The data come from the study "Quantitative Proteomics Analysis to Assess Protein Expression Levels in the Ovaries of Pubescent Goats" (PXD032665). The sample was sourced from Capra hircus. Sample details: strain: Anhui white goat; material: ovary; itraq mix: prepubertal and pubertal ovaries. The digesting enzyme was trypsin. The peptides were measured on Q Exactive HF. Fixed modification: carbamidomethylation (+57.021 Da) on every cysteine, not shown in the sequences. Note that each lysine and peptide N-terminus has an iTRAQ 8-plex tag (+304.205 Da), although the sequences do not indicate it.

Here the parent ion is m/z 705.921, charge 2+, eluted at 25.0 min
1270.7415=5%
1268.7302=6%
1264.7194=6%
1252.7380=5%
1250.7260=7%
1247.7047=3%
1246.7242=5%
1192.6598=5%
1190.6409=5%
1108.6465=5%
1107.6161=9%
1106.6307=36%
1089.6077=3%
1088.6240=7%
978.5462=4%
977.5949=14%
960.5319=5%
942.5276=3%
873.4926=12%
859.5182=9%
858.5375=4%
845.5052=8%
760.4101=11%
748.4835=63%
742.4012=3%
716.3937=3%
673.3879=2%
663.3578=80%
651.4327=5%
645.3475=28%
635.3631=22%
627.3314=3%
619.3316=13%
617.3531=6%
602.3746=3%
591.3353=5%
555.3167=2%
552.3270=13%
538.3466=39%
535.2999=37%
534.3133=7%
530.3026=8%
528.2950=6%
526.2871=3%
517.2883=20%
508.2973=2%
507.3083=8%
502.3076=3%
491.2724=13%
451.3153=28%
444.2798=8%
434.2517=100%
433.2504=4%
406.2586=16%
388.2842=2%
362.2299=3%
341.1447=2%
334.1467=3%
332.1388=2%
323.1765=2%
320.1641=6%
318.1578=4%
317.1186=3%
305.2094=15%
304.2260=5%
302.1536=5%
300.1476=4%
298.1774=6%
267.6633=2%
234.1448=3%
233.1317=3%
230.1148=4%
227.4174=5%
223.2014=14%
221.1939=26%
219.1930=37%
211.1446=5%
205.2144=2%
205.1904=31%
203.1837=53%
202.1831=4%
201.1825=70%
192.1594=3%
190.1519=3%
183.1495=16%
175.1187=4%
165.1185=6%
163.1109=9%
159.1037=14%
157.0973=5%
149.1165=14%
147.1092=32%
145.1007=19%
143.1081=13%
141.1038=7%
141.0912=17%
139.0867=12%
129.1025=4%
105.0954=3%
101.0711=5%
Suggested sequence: ETQPISK [99%]
Chemical formula: C48[13C]14H107N15[15N]2O19
Theoretical neutral mass: 1409.8340 Da
Bond coverage: 6 of 6
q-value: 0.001
Order taken from the database: none
Ion assignments: 451.3153 [y1 +K], 538.3466 [y2 +S], 651.4327 [y3 +I], 748.4835 [y4 +P], 977.5949 [y6 +TQ], 434.2517 [b1 +E], 535.2999 [b2 +T], 663.3578 [b3 +Q], 760.4101 [b4 +P], 873.4926 [b5 +I], 960.5319 [b6 +S], 858.5375 [y5-H2O], 859.5182 [y5-NH3], 517.2883 [b2-H2O], 645.3475 [b3-H2O], 742.4012 [b4-H2O], 406.2586 [a1], 507.3083 [a2], 635.3631 [a3], 183.1495 [int. PI-CO], 211.1446 [int. PI], 101.0711 [Q immonium], 305.2094 [whole tag]